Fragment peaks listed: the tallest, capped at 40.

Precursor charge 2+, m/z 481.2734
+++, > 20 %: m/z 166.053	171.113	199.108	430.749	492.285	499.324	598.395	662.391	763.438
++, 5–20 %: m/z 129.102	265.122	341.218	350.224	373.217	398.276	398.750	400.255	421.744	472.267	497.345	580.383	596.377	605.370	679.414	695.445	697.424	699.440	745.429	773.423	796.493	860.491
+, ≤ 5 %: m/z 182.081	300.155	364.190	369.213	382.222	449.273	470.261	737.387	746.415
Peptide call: TPTGIKVVM(+15.99)
Confidence: firm
Formula: C42H76N10O13S | Calculated mass: 960.5314 Da | Explained intensity: 88% | Bonds covered: 8 of 8 | Source protein: Trafficking protein particle complex subunit 1 (TRAPPC1, Q9Y5R8) | Species: Homo sapiens | Neutral mass: 960.532 Da | Order taken from the database: none
Fragment matches: 430.749 = y8^2 | 763.438 = y7 | 662.391 = y6 | 171.113 = a2 | 166.053 = y1 | 199.108 = b2 | 598.395 = y6-CH4SO | 492.285 = y4 | 265.122 = y2 | 398.750 = b8^2 | 472.267 = prec-H2O^2 | 796.493 = b8 | 605.370 = y5 | 398.276 = GIKV internal | 697.424 = b7 | 860.491 = y8 | 745.429 = y7-H2O | 699.440 = y7-CH4SO | 400.255 = TGIK internal | 679.414 = b7-H2O | 373.217 = y7-H2O^2 | 596.377 = PTGIKV internal | 350.224 = y7-CH4SO^2 | 421.744 = y8-H2O^2 | 470.261 = b5 | 449.273 = prec-CH4SO^2 | 300.155 = b3 | 364.190 = y3 | 369.213 = PTGI internal | 746.415 = y7-NH3 | 382.222 = y7^2

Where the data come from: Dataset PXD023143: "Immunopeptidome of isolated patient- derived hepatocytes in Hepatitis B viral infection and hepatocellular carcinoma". The sample is from Homo sapiens. Data were acquired on peptides that had not been treated with a protease. Instrument used: Orbitrap Fusion Lumos. Fragmentation used: HCD.